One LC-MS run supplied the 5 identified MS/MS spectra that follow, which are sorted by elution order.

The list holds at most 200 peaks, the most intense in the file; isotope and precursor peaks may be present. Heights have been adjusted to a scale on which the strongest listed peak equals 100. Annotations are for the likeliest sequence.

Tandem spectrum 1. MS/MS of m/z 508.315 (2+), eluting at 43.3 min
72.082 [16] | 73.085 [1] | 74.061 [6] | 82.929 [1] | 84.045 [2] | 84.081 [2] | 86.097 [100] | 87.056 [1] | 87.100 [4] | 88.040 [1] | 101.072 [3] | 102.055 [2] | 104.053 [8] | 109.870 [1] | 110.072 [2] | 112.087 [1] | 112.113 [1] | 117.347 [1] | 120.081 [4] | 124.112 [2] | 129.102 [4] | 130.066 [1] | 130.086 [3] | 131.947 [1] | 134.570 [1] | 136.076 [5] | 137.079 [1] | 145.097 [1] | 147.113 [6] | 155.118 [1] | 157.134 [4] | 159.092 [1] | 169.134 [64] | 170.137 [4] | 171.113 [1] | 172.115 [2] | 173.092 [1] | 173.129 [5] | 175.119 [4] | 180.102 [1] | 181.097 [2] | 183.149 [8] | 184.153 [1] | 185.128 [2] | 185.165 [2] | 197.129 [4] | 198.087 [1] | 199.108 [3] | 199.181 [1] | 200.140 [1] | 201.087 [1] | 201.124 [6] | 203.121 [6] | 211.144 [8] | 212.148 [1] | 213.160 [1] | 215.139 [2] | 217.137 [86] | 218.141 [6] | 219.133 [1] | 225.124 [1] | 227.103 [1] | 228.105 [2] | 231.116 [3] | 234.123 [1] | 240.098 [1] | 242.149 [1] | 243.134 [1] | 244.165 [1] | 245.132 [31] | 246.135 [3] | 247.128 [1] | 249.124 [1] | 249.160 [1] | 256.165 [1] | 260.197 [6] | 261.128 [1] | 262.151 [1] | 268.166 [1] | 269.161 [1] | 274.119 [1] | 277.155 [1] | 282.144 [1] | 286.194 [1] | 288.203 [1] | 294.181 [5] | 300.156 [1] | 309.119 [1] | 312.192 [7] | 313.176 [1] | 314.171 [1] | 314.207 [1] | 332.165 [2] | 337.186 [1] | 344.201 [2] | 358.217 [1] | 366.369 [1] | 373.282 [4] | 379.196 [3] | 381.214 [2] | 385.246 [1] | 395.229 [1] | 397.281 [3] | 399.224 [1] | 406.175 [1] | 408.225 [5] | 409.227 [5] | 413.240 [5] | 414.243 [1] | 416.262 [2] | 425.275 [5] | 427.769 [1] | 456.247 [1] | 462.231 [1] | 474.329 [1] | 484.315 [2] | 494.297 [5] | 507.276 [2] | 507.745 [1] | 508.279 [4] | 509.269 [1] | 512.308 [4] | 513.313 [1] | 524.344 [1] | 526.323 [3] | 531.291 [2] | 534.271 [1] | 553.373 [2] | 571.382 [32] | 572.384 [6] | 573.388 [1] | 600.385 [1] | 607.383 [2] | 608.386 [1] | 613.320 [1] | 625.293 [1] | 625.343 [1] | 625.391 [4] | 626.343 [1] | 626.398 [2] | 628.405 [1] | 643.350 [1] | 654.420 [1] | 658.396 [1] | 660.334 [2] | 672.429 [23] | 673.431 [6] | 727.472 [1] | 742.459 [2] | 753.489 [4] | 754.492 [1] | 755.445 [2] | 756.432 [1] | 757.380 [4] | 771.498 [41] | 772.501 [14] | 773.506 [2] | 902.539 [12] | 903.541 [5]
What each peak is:
- y1+, 147.113
- y2+, 260.197
- y3+, 373.282
- y4+, 474.329
- y5+, 571.382
- y5++, 286.194
- y6+, 672.429
- y7+, 771.498
- y8+, 902.539
- b2+, 245.132
- b3+, 344.201
- b6+, 643.350
- b7+, 756.432
- y1-H2O+, 129.102
- y1-NH3+, 130.086
- y5-H2O+, 553.373
- y6-H2O+, 654.420
- y7-H2O+, 753.489
- b6-H2O+, 625.343
- a2+, 217.137
- int(TP-CO), 171.113
- int(VT-CO), 173.129
- int(TP-H2O), 181.097
- int(TL-H2O), 197.129
- int(TP), 199.108
- int(VT), 201.124
- int(MV-CO), 203.121
- int(TL), 215.139
- int(MV), 231.116
- int(TPT-H2O), 282.144
- int(PTL-H2O), 294.181
- int(TPT), 300.156
- int(PTL), 312.192
- int(MVT), 332.165
- int(VTPT), 399.224
- int(TPTL), 413.240
- int(PTLI), 425.275
- immonium V, 72.082
- immonium T, 74.061
- immonium K-NH3, 84.081
- immonium L/I, 86.097
- immonium M, 104.053
- immonium V isotope, 73.085
- immonium L/I isotope, 87.100
- a2+ isotope, 218.141
- b2+ isotope, 246.135
- int(TPTL) isotope, 414.243
- y5+ isotope, 572.384
- y5+ 2nd isotope, 573.388
- b6-H2O+ isotope, 626.343
- y6+ isotope, 673.431
- y7-H2O+ isotope, 754.492
- y7+ isotope, 772.501
- y7+ 2nd isotope, 773.506
- y8+ isotope, 903.541
Matches:
* IMVTPTLIK: very strong
Formula: C47H86N10O12S
Calculated mass: 1014.6147 Da

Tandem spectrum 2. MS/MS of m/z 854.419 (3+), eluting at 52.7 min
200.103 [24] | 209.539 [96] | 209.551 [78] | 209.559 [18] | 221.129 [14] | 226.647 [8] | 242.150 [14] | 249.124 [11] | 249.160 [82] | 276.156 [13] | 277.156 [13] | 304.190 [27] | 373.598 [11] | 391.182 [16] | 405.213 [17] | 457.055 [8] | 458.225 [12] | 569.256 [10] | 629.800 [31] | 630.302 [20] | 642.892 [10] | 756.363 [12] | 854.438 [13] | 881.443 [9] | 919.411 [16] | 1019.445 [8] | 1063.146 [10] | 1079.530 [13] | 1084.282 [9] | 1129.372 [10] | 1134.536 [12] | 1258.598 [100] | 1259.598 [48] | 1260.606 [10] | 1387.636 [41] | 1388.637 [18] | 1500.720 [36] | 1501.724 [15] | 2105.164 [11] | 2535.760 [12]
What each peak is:
- y2+, 276.156
- y3+, 391.182
- y7+, 919.411
- y10+, 1258.598
- y10++, 629.800
- y11+, 1387.636
- y12+, 1500.720
- b3+, 405.213
- b16-H2O++, 881.443
- b20-H2O++, 1134.536
- a2+, 249.160
- int(QA), 200.103
- int(LQ), 242.150
- y10++ isotope, 630.302
- y10+ isotope, 1259.598
- y10+ 2nd isotope, 1260.606
- y11+ isotope, 1388.637
- y12+ isotope, 1501.724
Matches:
* YLQASDIAAQLEPEIHYEVDEK: strong
Formula: C114H173N27O40
Calculated mass: 2560.2333 Da

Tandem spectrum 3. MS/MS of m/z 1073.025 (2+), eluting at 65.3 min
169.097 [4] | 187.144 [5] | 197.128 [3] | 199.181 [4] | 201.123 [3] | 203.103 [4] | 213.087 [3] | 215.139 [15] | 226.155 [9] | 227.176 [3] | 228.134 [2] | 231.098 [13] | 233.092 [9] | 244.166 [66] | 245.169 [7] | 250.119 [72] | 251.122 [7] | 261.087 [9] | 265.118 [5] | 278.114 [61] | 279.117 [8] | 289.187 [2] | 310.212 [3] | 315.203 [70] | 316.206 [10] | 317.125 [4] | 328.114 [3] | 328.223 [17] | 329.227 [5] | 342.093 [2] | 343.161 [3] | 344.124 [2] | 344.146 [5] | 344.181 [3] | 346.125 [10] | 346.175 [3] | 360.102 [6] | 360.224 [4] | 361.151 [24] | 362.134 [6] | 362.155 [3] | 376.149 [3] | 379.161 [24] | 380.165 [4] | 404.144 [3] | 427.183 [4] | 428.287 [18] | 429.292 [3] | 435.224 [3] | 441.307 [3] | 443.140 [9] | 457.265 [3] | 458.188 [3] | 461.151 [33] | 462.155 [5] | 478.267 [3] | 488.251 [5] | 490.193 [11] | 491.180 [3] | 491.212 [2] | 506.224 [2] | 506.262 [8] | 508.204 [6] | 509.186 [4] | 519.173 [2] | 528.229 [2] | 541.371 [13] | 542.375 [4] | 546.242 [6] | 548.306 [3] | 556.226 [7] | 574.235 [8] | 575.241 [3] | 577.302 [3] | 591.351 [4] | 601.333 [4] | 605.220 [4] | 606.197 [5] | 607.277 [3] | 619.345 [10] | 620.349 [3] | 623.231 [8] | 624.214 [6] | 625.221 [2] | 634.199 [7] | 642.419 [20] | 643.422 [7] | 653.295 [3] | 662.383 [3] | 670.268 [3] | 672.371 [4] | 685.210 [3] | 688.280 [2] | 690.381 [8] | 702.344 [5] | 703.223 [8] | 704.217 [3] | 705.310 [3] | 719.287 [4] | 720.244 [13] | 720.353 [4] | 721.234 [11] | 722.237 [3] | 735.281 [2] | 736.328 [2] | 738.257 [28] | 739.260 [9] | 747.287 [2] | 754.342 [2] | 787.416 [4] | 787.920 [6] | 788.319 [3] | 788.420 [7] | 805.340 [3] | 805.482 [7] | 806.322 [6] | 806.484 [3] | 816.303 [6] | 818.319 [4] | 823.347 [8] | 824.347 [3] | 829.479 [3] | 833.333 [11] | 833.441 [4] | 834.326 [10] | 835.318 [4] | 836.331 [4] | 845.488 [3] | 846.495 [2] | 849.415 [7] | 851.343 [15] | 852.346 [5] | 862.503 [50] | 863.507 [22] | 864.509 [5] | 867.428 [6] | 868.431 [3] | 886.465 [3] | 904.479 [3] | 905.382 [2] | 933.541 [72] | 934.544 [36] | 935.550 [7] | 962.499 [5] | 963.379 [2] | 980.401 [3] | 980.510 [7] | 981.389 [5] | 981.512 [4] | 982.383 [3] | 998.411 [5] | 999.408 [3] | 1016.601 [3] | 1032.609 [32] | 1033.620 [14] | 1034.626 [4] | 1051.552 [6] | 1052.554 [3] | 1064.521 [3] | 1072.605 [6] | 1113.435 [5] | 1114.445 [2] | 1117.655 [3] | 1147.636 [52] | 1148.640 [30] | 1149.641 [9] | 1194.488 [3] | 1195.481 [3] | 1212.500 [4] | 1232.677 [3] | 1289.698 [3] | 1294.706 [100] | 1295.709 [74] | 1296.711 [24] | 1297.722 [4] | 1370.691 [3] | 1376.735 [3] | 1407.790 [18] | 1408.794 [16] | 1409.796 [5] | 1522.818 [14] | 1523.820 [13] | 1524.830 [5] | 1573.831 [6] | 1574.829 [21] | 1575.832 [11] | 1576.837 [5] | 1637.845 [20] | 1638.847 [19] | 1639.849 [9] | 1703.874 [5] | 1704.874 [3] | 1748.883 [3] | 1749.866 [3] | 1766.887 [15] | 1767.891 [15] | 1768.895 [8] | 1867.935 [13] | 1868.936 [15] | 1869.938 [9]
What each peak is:
- y2+, 244.166
- y3+, 315.203
- y4+, 428.287
- y5+, 541.371
- y6+, 642.419
- y7+, 805.482
- y8+, 862.503
- y9+, 933.541
- y10+, 1032.609
- y11+, 1147.636
- y12+, 1294.706
- y13+, 1407.790
- y14+, 1522.818
- y15+, 1637.845
- y16+, 1766.887
- y17+, 1867.935
- b2+, 278.114
- b3+, 379.161
- b4+, 508.204
- b5+, 623.231
- b6+, 738.257
- b7+, 851.343
- b8+, 998.411
- b9+, 1113.435
- b10+, 1212.500
- y2-H2O+, 226.155
- y16-H2O+, 1748.883
- b2-NH3+, 261.087
- b3-H2O+, 361.151
- b3-NH3+, 362.134
- b4-H2O+, 490.193
- b4-NH3+, 491.180
- b5-H2O+, 605.220
- b6-H2O+, 720.244
- b6-NH3+, 721.234
- b7-H2O+, 833.333
- b8-H2O+, 980.401
- b8-NH3+, 981.389
- b10-H2O+, 1194.488
- b10-NH3+, 1195.481
- a2+, 250.119
- a7+, 823.347
- int(AP), 169.097
- int(TL-CO), 187.144
- int(TL-H2O), 197.128
- int(LI-CO), 199.181
- int(TE-CO), 203.103
- int(TE-H2O), 213.087
- int(TL), 215.139
- int(LI), 227.176
- int(VAG), 228.134
- int(TE), 231.098
- int(YT), 265.118
- int(TLI-H2O), 310.212
- int(TED-H2O), 328.114
- int(TLI), 328.223
- int(EDD-H2O), 342.093
- int(DVAG), 343.161
- int(DDI), 344.146
- int(TED), 346.125
- int(EDD), 360.102
- int(GYTL), 435.224
- int(TEDD), 461.151
- int(DDIF), 491.212
- int(YTED), 509.186
- y2+ isotope, 245.169
- a2+ isotope, 251.122
- b2+ isotope, 279.117
- y3+ isotope, 316.206
- int(TLI) isotope, 329.227
- b3-H2O+ isotope, 362.155
- b3+ isotope, 380.165
- y4+ isotope, 429.292
- int(TEDD) isotope, 462.155
- y5+ isotope, 542.375
- y6+ isotope, 643.422
- b6-NH3+ isotope, 722.237
- b6+ isotope, 739.260
- y7+ isotope, 806.484
- a7+ isotope, 824.347
- b7+ isotope, 852.346
- y8+ isotope, 863.507
- y8+ 2nd isotope, 864.509
- y9+ isotope, 934.544
- y9+ 2nd isotope, 935.550
- b8+ isotope, 999.408
- y10+ isotope, 1033.620
- y10+ 2nd isotope, 1034.626
- b9+ isotope, 1114.445
- y11+ isotope, 1148.640
- y11+ 2nd isotope, 1149.641
- y12+ isotope, 1295.709
- y12+ 2nd isotope, 1296.711
- y12+ 3rd isotope, 1297.722
- y13+ isotope, 1408.794
- y13+ 2nd isotope, 1409.796
- y14+ isotope, 1523.820
- y14+ 2nd isotope, 1524.830
- y15+ isotope, 1638.847
- y15+ 2nd isotope, 1639.849
- y16+ isotope, 1767.891
- y16+ 2nd isotope, 1768.895
- y17+ isotope, 1868.936
- y17+ 2nd isotope, 1869.938
Matches:
* NYTEDDIFDVAGYTLIAPK: very strong
Formula: C98H145N21O33
Calculated mass: 2144.0314 Da

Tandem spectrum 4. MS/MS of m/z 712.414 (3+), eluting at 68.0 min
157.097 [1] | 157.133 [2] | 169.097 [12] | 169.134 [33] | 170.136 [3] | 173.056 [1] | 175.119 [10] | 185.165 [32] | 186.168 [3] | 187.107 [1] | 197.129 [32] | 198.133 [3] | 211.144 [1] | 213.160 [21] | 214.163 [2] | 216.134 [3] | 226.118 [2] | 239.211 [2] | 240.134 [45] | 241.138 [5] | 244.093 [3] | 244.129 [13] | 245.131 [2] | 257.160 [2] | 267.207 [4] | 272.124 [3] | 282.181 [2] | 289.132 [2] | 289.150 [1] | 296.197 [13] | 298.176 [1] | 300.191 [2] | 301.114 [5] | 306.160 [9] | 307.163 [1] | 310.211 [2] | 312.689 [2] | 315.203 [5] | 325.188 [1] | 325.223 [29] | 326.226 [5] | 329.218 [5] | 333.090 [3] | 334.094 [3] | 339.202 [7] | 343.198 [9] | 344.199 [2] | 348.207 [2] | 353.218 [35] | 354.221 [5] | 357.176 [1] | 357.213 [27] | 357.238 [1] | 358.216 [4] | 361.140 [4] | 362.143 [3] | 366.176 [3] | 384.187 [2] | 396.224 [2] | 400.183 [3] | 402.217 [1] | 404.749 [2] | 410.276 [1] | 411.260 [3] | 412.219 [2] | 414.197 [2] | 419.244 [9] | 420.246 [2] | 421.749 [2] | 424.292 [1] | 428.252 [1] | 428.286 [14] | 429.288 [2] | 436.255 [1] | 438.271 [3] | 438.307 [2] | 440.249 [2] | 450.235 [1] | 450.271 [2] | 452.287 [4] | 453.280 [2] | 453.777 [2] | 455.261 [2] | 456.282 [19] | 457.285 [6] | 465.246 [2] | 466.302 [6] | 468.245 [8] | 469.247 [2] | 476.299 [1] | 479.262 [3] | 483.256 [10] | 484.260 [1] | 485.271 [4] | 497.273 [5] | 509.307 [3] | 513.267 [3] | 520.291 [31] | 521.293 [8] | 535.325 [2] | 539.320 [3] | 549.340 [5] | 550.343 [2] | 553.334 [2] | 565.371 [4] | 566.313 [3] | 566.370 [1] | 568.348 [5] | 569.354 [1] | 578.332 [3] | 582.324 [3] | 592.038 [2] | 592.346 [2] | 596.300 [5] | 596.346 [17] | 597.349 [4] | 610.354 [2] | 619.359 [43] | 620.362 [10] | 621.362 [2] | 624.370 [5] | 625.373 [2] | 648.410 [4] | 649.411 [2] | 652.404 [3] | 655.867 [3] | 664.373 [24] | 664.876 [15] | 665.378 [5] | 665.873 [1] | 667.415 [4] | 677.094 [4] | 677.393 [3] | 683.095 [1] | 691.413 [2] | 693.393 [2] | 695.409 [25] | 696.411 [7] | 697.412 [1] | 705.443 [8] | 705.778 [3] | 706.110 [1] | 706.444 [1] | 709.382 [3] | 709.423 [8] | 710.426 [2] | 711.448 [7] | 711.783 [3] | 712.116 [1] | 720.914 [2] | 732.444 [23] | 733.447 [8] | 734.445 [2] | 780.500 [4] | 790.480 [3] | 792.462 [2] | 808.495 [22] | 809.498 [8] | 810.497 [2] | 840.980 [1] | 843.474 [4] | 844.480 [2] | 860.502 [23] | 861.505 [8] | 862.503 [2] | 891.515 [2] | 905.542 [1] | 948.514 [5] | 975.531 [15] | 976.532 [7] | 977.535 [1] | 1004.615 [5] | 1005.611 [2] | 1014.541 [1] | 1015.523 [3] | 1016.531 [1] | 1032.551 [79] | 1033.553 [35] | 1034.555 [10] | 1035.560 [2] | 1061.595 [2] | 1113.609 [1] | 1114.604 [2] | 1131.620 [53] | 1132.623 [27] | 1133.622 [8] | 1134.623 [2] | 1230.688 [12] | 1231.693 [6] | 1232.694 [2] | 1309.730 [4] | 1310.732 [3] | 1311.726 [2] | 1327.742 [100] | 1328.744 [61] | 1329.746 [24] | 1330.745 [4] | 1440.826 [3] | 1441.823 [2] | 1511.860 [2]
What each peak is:
- y1+, 175.119
- y2+, 306.160
- y3+, 419.244
- y4+, 520.291
- y5+, 619.359
- y6+, 732.444
- y7+, 860.502
- y8+, 975.531
- y9+, 1032.551
- y10+, 1131.620
- y10++, 566.313
- y11+, 1230.688
- y12+, 1327.742
- y12++, 664.373
- y13+, 1440.826
- y13++, 720.914
- y14+, 1511.860
- b2+, 213.160
- b3+, 300.191
- b4+, 357.213
- b5+, 456.282
- b6+, 553.334
- b7+, 624.370
- b8+, 695.409
- b9+, 808.495
- b10+, 905.542
- b11+, 1004.615
- y2-NH3+, 289.132
- y3-NH3+, 402.217
- y7-NH3+, 843.474
- y7-H2O++, 421.749
- y8-H2O++, 479.262
- y9-H2O+, 1014.541
- y9-NH3+, 1015.523
- y10-H2O+, 1113.609
- y12-H2O+, 1309.730
- y12-NH3++, 655.867
- b3-H2O+, 282.181
- b4-H2O+, 339.202
- b5-H2O+, 438.271
- b6-H2O+, 535.325
- b8-H2O+, 677.393
- b9-H2O+, 790.480
- a2+, 185.165
- a4+, 329.218
- a5+, 428.286
- a8+, 667.415
- a9+, 780.500
- int(GV), 157.097
- int(PA), 169.097
- int(VP-CO), 169.134
- int(GD), 173.056
- int(VS), 187.107
- int(VP), 197.129
- int(IP), 211.144
- int(VSG-H2O), 226.118
- int(PAA), 240.134
- int(DQ), 244.093
- int(VSG), 244.129
- int(LM), 245.131
- int(VGD), 272.124
- int(PVV), 296.197
- int(GDQ), 301.114
- int(IPV), 310.211
- int(GVPA), 325.188
- int(VSGV), 343.198
- int(PAAI), 353.218
- int(DQL), 357.176
- int(VGDQ), 400.183
- int(GDQL), 414.197
- int(PAAIP), 450.271
- int(PVVGD), 468.245
- int(PAAIPV), 549.340
- int(PVVGDQ), 596.300
- int(VP-CO) isotope, 170.136
- a2+ isotope, 186.168
- int(VP) isotope, 198.133
- b2+ isotope, 214.163
- int(PAA) isotope, 241.138
- y2+ isotope, 307.163
- int(VSGV) isotope, 344.199
- int(PAAI) isotope, 354.221
- b4+ isotope, 358.216
- y3+ isotope, 420.246
- a5+ isotope, 429.288
- b5+ isotope, 457.285
- int(PVVGD) isotope, 469.247
- y4+ isotope, 521.293
- int(PAAIPV) isotope, 550.343
- y5+ isotope, 620.362
- y5+ 2nd isotope, 621.362
- b7+ isotope, 625.373
- y12++ isotope, 664.876
- y12++ 2nd isotope, 665.378
- y12++ 3rd isotope, 665.873
- b8+ isotope, 696.411
- b8+ 2nd isotope, 697.412
- y6+ isotope, 733.447
- y6+ 2nd isotope, 734.445
- b9+ isotope, 809.498
- b9+ 2nd isotope, 810.497
- y7-NH3+ isotope, 844.480
- y7+ isotope, 861.505
- y7+ 2nd isotope, 862.503
- y8+ isotope, 976.532
- y8+ 2nd isotope, 977.535
- b11+ isotope, 1005.611
- y9-NH3+ isotope, 1016.531
- y9+ isotope, 1033.553
- y9+ 2nd isotope, 1034.555
- y9+ 3rd isotope, 1035.560
- y10+ isotope, 1132.623
- y10+ 2nd isotope, 1133.622
- y10+ 3rd isotope, 1134.623
- y11+ isotope, 1231.693
- y11+ 2nd isotope, 1232.694
- y12-H2O+ isotope, 1310.732
- y12-H2O+ 2nd isotope, 1311.726
- y12+ isotope, 1328.744
- y12+ 2nd isotope, 1329.746
- y12+ 3rd isotope, 1330.745
- y13+ isotope, 1441.823
Matches:
* IVSGVPAAIPVVGDQLVTLMR: very strong
Formula: C96H167N25O27S
Calculated mass: 2134.2184 Da

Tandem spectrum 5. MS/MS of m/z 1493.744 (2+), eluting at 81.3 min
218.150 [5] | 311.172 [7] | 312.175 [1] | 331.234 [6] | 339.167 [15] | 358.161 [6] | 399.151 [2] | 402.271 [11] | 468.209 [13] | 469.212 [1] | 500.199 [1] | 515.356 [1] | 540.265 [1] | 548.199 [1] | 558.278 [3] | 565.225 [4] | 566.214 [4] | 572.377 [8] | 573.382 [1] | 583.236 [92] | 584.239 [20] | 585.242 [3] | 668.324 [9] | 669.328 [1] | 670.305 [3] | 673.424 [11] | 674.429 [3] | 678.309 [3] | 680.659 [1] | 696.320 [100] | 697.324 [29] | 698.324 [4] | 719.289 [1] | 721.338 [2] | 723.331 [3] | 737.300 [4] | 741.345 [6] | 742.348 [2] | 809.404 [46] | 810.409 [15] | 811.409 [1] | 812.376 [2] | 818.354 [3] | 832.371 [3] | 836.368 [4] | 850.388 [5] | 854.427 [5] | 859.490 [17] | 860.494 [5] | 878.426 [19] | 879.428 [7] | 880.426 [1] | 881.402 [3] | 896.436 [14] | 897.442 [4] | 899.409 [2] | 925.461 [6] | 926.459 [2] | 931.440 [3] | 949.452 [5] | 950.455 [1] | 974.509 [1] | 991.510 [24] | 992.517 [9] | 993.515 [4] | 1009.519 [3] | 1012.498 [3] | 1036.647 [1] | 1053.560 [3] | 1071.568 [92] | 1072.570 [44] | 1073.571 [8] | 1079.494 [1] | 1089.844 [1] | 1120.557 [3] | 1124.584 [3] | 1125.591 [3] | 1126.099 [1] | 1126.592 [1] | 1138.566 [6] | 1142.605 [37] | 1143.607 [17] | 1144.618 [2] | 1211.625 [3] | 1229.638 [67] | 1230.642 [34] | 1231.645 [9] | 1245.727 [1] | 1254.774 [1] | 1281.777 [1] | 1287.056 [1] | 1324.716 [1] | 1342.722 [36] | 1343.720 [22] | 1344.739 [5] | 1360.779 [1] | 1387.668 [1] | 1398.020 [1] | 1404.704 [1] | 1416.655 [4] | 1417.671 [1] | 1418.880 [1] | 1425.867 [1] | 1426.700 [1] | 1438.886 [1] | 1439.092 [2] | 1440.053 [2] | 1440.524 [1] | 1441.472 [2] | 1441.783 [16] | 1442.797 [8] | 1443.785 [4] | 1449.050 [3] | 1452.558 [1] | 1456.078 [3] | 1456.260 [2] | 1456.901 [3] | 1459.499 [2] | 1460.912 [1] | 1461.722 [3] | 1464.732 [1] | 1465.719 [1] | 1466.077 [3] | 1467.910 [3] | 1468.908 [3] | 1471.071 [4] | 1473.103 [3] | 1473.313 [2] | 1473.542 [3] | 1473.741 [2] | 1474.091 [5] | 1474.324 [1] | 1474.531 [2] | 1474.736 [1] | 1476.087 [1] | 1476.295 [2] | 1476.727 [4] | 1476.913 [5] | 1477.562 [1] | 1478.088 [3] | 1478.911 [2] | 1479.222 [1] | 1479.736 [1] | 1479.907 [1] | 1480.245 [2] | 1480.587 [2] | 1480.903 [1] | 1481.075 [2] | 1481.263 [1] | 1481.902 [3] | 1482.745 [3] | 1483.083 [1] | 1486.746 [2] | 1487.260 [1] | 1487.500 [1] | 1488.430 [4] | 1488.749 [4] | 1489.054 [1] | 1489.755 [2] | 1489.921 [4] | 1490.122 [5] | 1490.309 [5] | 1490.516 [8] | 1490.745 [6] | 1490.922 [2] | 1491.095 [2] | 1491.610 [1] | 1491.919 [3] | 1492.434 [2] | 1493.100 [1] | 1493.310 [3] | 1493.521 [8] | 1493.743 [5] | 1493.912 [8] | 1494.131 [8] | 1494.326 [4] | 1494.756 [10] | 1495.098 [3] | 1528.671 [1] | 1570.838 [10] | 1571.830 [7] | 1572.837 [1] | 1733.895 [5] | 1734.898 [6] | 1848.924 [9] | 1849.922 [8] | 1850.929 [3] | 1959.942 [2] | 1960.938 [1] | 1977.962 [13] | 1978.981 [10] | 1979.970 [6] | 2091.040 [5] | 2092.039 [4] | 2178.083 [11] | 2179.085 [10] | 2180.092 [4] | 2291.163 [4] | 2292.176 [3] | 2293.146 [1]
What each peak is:
- y2+, 218.150
- y3+, 331.234
- y4+, 402.271
- y5+, 515.356
- y6+, 572.377
- y7+, 673.424
- y9+, 859.490
- y10+, 974.509
- y11+, 1071.568
- y12+, 1142.605
- y13+, 1229.638
- y14+, 1342.722
- y15+, 1441.783
- y16+, 1570.838
- y17+, 1733.895
- y18+, 1848.924
- y19+, 1977.962
- y20+, 2091.040
- y21+, 2178.083
- y22+, 2291.163
- b3+, 339.167
- b4+, 468.209
- b5+, 583.236
- b6+, 696.320
- b7+, 809.404
- b8+, 896.436
- b9+, 1009.519
- b10+, 1138.566
- b12+, 1416.655
- y11-H2O+, 1053.560
- y13-H2O+, 1211.625
- y14-H2O+, 1324.716
- y19-H2O+, 1959.942
- b5-H2O+, 565.225
- b5-NH3+, 566.214
- b6-H2O+, 678.309
- b8-H2O+, 878.426
- b9-H2O+, 991.510
- b10-H2O+, 1120.557
- b13-NH3+, 1528.671
- a3+, 311.172
- a6+, 668.324
- parent++, 1493.743
- int(IED), 358.161
- int(PDGE), 399.151
- int(PDGET), 500.199
- a3+ isotope, 312.175
- b4+ isotope, 469.212
- y6+ isotope, 573.382
- b5+ isotope, 584.239
- b5+ 2nd isotope, 585.242
- a6+ isotope, 669.328
- y7+ isotope, 674.429
- b6+ isotope, 697.324
- b6+ 2nd isotope, 698.324
- b7+ isotope, 810.409
- b7+ 2nd isotope, 811.409
- y9+ isotope, 860.494
- b8-H2O+ isotope, 879.428
- b8-H2O+ 2nd isotope, 880.426
- b8+ isotope, 897.442
- b9-H2O+ isotope, 992.517
- b9-H2O+ 2nd isotope, 993.515
- y11+ isotope, 1072.570
- y11+ 2nd isotope, 1073.571
- y12+ isotope, 1143.607
- y12+ 2nd isotope, 1144.618
- y13+ isotope, 1230.642
- y13+ 2nd isotope, 1231.645
- y14+ isotope, 1343.720
- y15+ isotope, 1442.797
- y16+ isotope, 1571.830
- y16+ 2nd isotope, 1572.837
- y17+ isotope, 1734.898
- y18+ isotope, 1849.922
- y18+ 2nd isotope, 1850.929
- y19-H2O+ isotope, 1960.938
- y19+ isotope, 1978.981
- y19+ 2nd isotope, 1979.970
- y20+ isotope, 2092.039
- y21+ isotope, 2179.085
- y21+ 2nd isotope, 2180.092
- y22+ isotope, 2292.176
Matches:
* [Gln->pyro-Glu]-QNIEDILSLEDYEVISAPDGETGLALAK: very strong
Formula: C131H208N30O49
Calculated mass: 2985.4706 Da

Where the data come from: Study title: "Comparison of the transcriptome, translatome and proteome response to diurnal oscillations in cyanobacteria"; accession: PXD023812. This sample is of Synechocystis sp. PCC 6803 substr. GT-I origin. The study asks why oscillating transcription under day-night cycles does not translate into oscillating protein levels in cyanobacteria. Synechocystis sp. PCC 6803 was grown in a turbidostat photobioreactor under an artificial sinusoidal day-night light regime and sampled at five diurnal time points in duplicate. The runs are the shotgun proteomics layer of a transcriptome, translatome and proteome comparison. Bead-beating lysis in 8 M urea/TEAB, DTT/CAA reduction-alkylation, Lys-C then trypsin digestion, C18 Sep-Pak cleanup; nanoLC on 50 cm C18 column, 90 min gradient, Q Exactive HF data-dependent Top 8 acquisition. Sample conditions: strain: PCC 6803 substrain GT-I; material: cells; medium: BG-11; setting: turbidostat photobioreactor, artificial day-night light regime, 7% CO2. Proteolytic enzyme: trypsin. These are HCD spectra acquired on Q Exactive HF.